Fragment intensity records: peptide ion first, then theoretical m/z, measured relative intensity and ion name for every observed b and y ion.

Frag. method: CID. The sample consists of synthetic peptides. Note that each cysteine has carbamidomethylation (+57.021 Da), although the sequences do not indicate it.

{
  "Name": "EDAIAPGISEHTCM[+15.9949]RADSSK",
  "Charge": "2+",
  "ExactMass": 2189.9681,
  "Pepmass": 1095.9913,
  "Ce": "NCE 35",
  "peaks": {"321.177": [38, "y3+"], "429.198": [19, "b4+"], "500.235": [19, "b5+"], "654.309": [38, "b7+"], "764.824": [38, "b14++"], "767.393": [38, "b8+"], "769.340": [38, "y13++"], "797.851": [57, "y14++"], "810.377": [38, "y7+"], "842.875": [38, "b15++"], "846.377": [848, "y15++"], "881.896": [396, "y16++"], "935.907": [132, "b17++"], "938.438": [75, "y17++"], "970.408": [57, "y8+"], "973.957": [999, "y18++"], "979.423": [38, "b18++"], "983.468": [38, "b10+"], "1022.939": [132, "b19++"], "1031.470": [358, "y19++"], "1071.456": [113, "y9+"], "1120.527": [38, "b11+"], "1208.515": [132, "y10+"], "1221.575": [38, "b12+"], "1337.557": [38, "y11+"], "1424.589": [170, "y12+"], "1691.748": [245, "y15+"], "1762.785": [57, "y16+"], "1870.806": [57, "b17+"]}
}

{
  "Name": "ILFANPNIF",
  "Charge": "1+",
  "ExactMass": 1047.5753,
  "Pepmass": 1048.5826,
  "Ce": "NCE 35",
  "peaks": {"490.266": [230, "y4+"], "559.324": [120, "b5+"], "604.309": [80, "y5+"], "656.377": [20, "b6+"], "675.346": [20, "y6+"], "770.420": [80, "b7+"], "822.414": [70, "y7+"], "883.504": [999, "b8+"]}
}

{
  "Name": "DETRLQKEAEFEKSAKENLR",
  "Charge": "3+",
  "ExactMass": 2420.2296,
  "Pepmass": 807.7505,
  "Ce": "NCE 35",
  "peaks": {"402.246": [113, "y3+"], "409.230": [48, "y7++"], "473.277": [129, "y8++"], "500.757": [48, "b8++"], "502.226": [81, "b4+"], "531.289": [209, "y4+"], "536.275": [16, "b9++"], "537.799": [48, "y9++"], "600.796": [32, "b10++"], "611.333": [209, "y10++"], "615.310": [81, "b5+"], "659.383": [290, "y5+"], "674.331": [48, "b11++"], "675.854": [32, "y11++"], "711.373": [145, "y12++"], "730.421": [500, "y6+"], "738.852": [97, "b12++"], "743.368": [354, "b6+"], "775.894": [113, "y13++"], "817.453": [999, "y7+"], "839.942": [64, "y14++"], "846.415": [113, "b14++"], "871.463": [145, "b7+"], "881.934": [113, "b15++"], "903.971": [16, "y15++"], "945.548": [532, "y8+"], "960.513": [97, "y16++"], "1000.506": [145, "b8+"], "1010.503": [129, "b17++"], "1067.524": [48, "b18++"], "1071.543": [81, "b9+"], "1074.590": [209, "y9+"], "1124.066": [177, "b19++"], "1200.585": [209, "b10+"], "1221.659": [113, "y10+"], "1347.654": [64, "b11+"], "1350.701": [16, "y11+"], "1421.738": [16, "y12+"], "1476.697": [129, "b12+"], "1604.792": [16, "b13+"]}
}

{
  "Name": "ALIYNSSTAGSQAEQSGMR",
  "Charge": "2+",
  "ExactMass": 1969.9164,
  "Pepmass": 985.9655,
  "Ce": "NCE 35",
  "peaks": {"298.213": [30, "b3+"], "363.181": [80, "y3+"], "450.213": [180, "y4+"], "461.276": [30, "b4+"], "525.735": [20, "y10++"], "561.254": [50, "y11++"], "575.319": [50, "b5+"], "578.271": [220, "y5+"], "655.294": [10, "y13++"], "662.351": [60, "b6+"], "698.810": [20, "y14++"], "707.314": [330, "y6+"], "749.383": [30, "b7+"], "755.831": [50, "y15++"], "778.351": [400, "y7+"], "837.363": [340, "y16++"], "850.430": [70, "b8+"], "893.905": [170, "y17++"], "906.410": [230, "y8+"], "921.468": [200, "b9+"], "950.447": [80, "y18++"], "978.489": [70, "b10+"], "993.442": [150, "y9+"], "1050.463": [999, "y10+"], "1065.521": [50, "b11+"], "1121.500": [380, "y11+"], "1193.580": [110, "b12+"], "1222.548": [220, "y12+"], "1264.617": [120, "b13+"], "1309.580": [190, "y13+"], "1393.659": [110, "b14+"], "1396.612": [210, "y14+"], "1510.655": [120, "y15+"], "1521.718": [110, "b15+"], "1608.750": [40, "b16+"], "1673.718": [40, "y16+"], "1796.812": [50, "b18+"]}
}

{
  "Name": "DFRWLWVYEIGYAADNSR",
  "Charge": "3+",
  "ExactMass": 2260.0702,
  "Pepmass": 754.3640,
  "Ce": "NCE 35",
  "peaks": {"246.114": [10, "y4++"], "262.151": [40, "y2+"], "263.103": [20, "b2+"], "359.687": [40, "b5++"], "376.194": [120, "y3+"], "398.683": [50, "y7++"], "419.204": [20, "b3+"], "427.194": [30, "y8++"], "452.727": [20, "b6++"], "483.736": [110, "y9++"], "491.221": [480, "y4+"], "502.261": [80, "b7++"], "548.257": [30, "y10++"], "562.258": [769, "y5+"], "583.793": [200, "b8++"], "605.283": [180, "b4+"], "629.789": [50, "y11++"], "633.295": [500, "y6+"], "648.314": [559, "b9++"], "679.323": [100, "y12++"], "704.856": [729, "b10++"], "718.367": [170, "b5+"], "733.367": [769, "b11++"], "772.362": [40, "y13++"], "796.358": [470, "y7+"], "814.898": [519, "b12++"], "828.904": [70, "y14++"], "850.417": [999, "b13++"], "853.380": [779, "y8+"], "885.936": [589, "b14++"], "904.446": [90, "b6+"], "921.944": [20, "y15++"], "943.449": [160, "b15++"], "966.464": [110, "y9+"], "999.995": [20, "y16++"], "1000.471": [180, "b16++"], "1003.515": [170, "b7+"], "1043.987": [70, "b17++"], "1095.506": [40, "y10+"], "1166.578": [70, "b8+"], "1258.570": [30, "y11+"], "1295.621": [140, "b9+"], "1408.705": [30, "b10+"], "1465.726": [20, "b11+"]}
}